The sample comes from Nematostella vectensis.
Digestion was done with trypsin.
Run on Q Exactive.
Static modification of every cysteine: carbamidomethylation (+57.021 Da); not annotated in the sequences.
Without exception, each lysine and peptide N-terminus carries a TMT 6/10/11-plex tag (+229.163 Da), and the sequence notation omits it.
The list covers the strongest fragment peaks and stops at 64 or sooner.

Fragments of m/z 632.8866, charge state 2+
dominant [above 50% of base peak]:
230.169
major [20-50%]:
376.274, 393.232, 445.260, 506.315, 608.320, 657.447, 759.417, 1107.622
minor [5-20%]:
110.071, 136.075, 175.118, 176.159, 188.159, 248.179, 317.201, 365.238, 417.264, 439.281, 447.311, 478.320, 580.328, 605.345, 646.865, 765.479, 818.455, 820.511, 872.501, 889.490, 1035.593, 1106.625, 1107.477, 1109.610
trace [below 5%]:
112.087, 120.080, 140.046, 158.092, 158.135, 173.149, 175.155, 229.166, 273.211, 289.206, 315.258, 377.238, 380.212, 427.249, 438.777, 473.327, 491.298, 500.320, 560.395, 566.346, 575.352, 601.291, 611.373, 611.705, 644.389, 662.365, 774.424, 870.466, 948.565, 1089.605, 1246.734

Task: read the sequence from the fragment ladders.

Neutral precursor mass: 1263.759 Da, from m/z 632.8866 at charge 2+.

y series (read from the C-terminus; start 19.018, water plus a proton):
y1 376.274: +357.256 = K(+229.16)
y2 447.311: +71.037 = A
y3 560.395: +113.084 = L/I
y4 657.447: +97.052 = P
y5 820.511: +163.064 = Y
y6 948.565: +128.054 = Q
Interval from the last y ion to the full peptide (MH+): 316.20 = S with the terminal +229.16

b ions in order from the N-terminus, measured from a proton (1.007):
b1 317.201: +316.194 = S with the terminal +229.16
b2 445.260: +128.059 = Q
b3 608.320: +163.060 = Y
b5 818.455: +210.135 = possibly L/I + P
b6 889.490: +71.035 = A
The gap from the last b ion to the whole peptide (MH+, less water) is 357.27, which corresponds to K(+229.16)

Match = SQYPLAK, mass (calc.) = 1263.759 Da. Caveat: nothing in these steps tells L from I.

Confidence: 0.99
Peaks accounted for:
* 376.274 = y1
* 447.311 = y2
* 560.395 = y3
* 657.447 = y4
* 820.511 = y5
* 948.565 = y6
* 317.201 = b1
* 445.260 = b2
* 608.320 = b3
* 818.455 = b5
* 889.490 = b6
* 427.249 = b2-H2O
* 289.206 = a1
* 417.264 = a2
* 580.328 = a3
* 136.075 = immonium Y
* 230.169 = whole tag